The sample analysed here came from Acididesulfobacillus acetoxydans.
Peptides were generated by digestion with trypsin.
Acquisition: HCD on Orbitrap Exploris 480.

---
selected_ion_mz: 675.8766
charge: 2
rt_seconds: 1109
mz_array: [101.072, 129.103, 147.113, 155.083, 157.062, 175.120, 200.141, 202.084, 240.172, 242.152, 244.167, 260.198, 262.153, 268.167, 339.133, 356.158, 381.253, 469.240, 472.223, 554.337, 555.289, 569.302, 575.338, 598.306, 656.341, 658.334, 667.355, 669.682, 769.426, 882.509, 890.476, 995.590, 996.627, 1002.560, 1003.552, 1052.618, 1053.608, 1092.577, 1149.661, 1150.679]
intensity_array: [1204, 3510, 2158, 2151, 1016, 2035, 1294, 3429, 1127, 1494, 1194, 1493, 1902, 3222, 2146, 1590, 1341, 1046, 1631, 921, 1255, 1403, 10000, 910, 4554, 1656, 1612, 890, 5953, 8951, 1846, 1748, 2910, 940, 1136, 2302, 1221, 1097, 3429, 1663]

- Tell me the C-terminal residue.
  Residue: lysine (K).

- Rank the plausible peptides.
  SNPGILISGHDLK
Certainty: 99%
Lower-ranked matches: -

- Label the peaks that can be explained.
  129.103 is y1-H2O, 147.113 is y1, 155.083 is internal PG, 202.084 is b2, 260.198 is y2, 268.167 is internal PGI, 339.133 is b4-NH3, 356.158 is b4, 381.253 is internal PGIL, 469.240 is b5, 569.302 is y5, 575.338 is y11 2+, 656.341 is y6, 667.355 is p-NH3 2+, 769.426 is y7, 882.509 is y8, 995.590 is y9, 1052.618 is y10, 1149.661 is y11

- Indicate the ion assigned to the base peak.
  It is y11 2+ at m/z 575.338: the last 11 residues (PGILISGHDLK), charge 2+.

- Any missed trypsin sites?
  Count: 0.

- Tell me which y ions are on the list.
  y1, y2, y5, y6, y7, y8, y9, y10 and y11.

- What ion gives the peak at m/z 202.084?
  mz=202.084; ion=b2; description=the first 2 residues (SN), charge 1+